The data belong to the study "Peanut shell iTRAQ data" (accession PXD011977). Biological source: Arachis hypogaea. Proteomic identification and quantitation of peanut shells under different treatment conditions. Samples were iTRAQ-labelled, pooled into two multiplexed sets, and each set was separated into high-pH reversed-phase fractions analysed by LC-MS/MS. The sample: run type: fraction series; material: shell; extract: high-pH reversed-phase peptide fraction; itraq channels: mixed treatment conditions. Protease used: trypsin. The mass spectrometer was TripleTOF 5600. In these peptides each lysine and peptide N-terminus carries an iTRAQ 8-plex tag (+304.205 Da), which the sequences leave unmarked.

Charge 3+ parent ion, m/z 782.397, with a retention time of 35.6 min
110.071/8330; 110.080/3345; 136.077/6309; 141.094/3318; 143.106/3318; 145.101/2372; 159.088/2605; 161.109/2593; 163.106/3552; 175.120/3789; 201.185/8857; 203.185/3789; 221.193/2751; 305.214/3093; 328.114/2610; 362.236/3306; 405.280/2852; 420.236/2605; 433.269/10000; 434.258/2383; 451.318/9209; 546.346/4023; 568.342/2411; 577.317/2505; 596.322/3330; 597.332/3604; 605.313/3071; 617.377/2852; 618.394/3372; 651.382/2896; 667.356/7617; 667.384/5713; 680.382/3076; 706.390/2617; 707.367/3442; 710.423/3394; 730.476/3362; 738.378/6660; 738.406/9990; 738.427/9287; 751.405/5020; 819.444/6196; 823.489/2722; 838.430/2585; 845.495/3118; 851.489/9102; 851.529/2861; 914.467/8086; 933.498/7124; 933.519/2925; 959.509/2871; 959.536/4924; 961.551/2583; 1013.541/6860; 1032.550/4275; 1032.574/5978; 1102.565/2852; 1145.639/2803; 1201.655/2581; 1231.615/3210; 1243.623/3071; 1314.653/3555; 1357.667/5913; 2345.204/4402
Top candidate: GAYAALHNETVYASLTGFR [firm, 99%]
Modified residues: only the fixed ones
Monoisotopic mass: 2344.2118 Da
Matched intensity: 40%
Backbone bonds with an ion: 13 of 18
Observed mass: 2344.169 Da
Fragment ions: {"H immonium": 110.071, "Y immonium": 136.077, "y1+": 175.120, "b1+": 362.236, "a2+": 405.280, "b2+": 433.269, "a3+": 568.342, "y6+": 680.382, "b11-H2O++": 707.367, "b5+": 738.406, "y7+": 751.405, "a6+": 823.489, "b6+": 851.489, "y8+": 914.467, "b15++": 933.498, "y9+": 1013.541, "b9+": 1231.615, "y11+": 1243.623, "b10-H2O+": 1314.653, "y12+": 1357.667, "parent+": 2345.204}